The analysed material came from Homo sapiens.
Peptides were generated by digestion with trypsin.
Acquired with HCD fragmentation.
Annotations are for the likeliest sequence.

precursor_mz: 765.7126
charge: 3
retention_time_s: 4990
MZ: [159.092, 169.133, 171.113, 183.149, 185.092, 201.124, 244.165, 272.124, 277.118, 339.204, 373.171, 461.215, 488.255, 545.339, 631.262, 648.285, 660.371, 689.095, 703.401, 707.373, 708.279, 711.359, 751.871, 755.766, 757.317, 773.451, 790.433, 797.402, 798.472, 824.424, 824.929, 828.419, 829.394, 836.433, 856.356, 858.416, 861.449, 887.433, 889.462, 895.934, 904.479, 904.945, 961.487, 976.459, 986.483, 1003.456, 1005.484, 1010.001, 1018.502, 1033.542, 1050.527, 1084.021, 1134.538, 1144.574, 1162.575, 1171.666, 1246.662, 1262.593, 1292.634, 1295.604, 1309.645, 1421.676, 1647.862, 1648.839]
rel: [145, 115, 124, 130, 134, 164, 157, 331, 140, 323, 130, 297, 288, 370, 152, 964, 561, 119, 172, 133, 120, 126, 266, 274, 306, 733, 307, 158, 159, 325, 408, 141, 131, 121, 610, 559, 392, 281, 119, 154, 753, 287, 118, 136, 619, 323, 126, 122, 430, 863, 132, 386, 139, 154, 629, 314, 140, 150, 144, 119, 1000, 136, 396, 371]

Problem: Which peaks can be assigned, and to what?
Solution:
1309.645	y10
648.285	b5
1033.542	y8
904.479	y7
773.451	y6
1162.575	y9
986.483	b8
660.371	y5
858.416	b7
1018.502	y16²⁺
824.929	y13²⁺+i
1647.862	y13
1084.021	y17²⁺
545.339	y4
824.424	y13²⁺
339.204	int. PLQ
488.255	b4
895.934	y14-NH3²⁺
1144.574	y9-H2O
631.262	b5-NH3
1262.593	b10
1292.634	y10-NH3
277.118	int. FE
373.171	b6²⁺
1010.001	y16-NH3²⁺

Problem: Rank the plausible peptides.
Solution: KMDIC[Carbamidomethyl]PLQFEEMIDRLEK (firm, 99%)

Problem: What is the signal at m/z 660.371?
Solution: That's y5 at m/z 660.371, in other words the last 5 residues (DRLEK), charge 1+.

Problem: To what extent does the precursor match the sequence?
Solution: A theoretical m/z of 765.7109 puts the error at +2.2 ppm.

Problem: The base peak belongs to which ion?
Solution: The peak at m/z 1309.645 is y10: the last 10 residues (FEEMIDRLEK), charge 1+.